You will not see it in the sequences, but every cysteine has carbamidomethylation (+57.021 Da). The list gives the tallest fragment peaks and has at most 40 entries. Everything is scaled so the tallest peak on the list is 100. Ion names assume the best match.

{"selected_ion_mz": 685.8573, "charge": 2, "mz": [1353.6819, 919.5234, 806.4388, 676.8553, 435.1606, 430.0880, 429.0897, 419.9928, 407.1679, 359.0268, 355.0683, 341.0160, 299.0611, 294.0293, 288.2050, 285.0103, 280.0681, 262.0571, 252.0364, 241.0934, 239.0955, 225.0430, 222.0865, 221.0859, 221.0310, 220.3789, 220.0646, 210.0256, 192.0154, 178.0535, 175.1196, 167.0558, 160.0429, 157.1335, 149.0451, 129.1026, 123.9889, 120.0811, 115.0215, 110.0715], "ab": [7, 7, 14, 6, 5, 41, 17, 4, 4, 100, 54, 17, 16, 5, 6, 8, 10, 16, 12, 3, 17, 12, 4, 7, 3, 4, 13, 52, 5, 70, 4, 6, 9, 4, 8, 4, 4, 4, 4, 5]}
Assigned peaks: y1 = 175.1196, y2 = 288.2050, y6 = 806.4388, y7 = 919.5234, b4-NH3 = 435.1606, prec-H2O^2 = 676.8553, Imm-H = 110.0715, Imm-F = 120.0811
Candidate sequences: {"QADHIFIEELR": "90%"}
Chemical formula: C61H95N17O19; Monoisotopic mass: 1369.6990 Da; Mass error: +0.8 ppm; Intensity explained: 9%; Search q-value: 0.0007

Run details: Digestion enzyme: trypsin. Acquisition was done on Orbitrap Fusion. Fragments with a clear isotope pattern were recalculated as singly charged ions.